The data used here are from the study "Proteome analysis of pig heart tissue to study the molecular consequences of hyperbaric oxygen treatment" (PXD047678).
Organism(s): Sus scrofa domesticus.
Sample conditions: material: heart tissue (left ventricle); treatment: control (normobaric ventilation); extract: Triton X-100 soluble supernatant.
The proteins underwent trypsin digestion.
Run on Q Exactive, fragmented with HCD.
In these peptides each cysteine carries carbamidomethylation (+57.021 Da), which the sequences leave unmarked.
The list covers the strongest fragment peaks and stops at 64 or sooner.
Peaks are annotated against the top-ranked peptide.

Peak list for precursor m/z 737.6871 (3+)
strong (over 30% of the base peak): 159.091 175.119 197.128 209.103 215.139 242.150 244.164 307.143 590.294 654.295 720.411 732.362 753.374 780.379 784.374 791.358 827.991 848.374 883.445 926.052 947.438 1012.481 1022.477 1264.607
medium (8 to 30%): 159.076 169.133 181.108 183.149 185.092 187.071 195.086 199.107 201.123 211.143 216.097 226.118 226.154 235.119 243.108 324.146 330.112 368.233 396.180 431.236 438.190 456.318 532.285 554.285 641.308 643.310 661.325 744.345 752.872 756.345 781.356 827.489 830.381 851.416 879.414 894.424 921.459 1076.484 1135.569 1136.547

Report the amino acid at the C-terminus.
Lysine, written K.

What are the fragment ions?
307.143	y2+
654.295	y5+
791.358	y6+
396.180	y6++
848.374	y7+
947.438	y8+
1076.484	y9+
242.150	b3+
780.379	b7+
851.416	b8+
1022.477	b10+
1135.569	b11+
1264.607	b12+
590.294	y5-CH4SO+
784.374	y7-CH4SO+
883.445	y8-CH4SO+
1012.481	y9-CH4SO+
243.108	int. AGN
438.190	int. NWH
159.091	imm W

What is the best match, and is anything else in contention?
AGLTNWHAGNIEVGHSM[Oxidation]ICK
ID confidence: 0.99